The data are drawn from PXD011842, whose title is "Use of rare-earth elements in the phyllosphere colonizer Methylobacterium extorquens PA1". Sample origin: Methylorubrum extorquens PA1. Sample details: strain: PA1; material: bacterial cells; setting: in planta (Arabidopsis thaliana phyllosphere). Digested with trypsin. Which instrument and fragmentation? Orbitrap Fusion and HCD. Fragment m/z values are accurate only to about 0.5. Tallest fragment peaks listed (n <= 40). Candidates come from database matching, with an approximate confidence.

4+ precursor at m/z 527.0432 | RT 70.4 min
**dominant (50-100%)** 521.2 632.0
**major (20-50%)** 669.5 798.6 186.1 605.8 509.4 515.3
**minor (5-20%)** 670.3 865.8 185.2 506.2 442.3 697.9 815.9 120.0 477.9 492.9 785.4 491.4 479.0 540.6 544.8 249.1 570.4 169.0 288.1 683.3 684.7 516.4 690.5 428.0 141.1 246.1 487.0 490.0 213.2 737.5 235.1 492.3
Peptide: VLYVDDRVPHLDLGAGLPR
ID confidence: confident
Modifications: none; Molecular formula: C95H153N27O27; Calculated monoisotopic mass: 2104.1429 Da; Explained intensity: 36%; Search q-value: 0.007
Fragment assignments:
185.2,a2
213.2,b2
442.3,y4
506.2,y14+++
570.4,y6
632.0,y17+++
669.5,y18+++
683.3,y7
798.6,y8
815.9,y15++
865.8,y16++